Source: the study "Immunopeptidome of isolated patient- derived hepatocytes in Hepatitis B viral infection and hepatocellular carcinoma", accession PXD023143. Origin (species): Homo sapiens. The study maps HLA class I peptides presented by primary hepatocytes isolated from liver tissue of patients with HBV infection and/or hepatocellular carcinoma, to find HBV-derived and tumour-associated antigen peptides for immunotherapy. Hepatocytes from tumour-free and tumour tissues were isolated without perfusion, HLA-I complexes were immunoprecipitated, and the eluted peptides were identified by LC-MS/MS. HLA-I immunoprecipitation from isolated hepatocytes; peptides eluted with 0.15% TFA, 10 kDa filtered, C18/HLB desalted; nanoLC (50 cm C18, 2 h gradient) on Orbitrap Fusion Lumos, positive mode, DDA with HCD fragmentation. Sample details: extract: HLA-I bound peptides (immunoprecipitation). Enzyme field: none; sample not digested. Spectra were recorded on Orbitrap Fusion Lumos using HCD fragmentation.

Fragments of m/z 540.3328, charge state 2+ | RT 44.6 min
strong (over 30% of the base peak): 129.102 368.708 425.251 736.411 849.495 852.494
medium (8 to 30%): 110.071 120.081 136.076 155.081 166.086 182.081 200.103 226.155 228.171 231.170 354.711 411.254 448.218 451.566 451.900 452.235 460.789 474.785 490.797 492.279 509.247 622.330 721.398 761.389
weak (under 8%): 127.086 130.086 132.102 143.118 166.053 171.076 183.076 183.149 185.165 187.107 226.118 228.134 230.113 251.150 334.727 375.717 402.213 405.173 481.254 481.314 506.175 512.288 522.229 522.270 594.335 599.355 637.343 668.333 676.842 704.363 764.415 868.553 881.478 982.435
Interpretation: VKAQTAHIVL
Conf.: 99%
Formula: C49H86N14O13
Calculated mass: 1078.6499 Da
Precursor mass error: +1.1 ppm
Bond coverage: 6 of 9
Source protein: Carbamoyl-phosphate synthase [ammonia], mitochondrial (CPS1, P31327)
Organism: Homo sapiens
Stretches of unproven order: A3-A6
Interpreted peaks: 132.102: y1, 231.170: y2, 481.314: y4, 852.494: y8, 490.797: y9++, 228.171: b2, 599.355: b6, 736.411: b7, 368.708: b7++, 849.495: b8, 425.251: b8++, 474.785: b9++, 110.071: imm(H)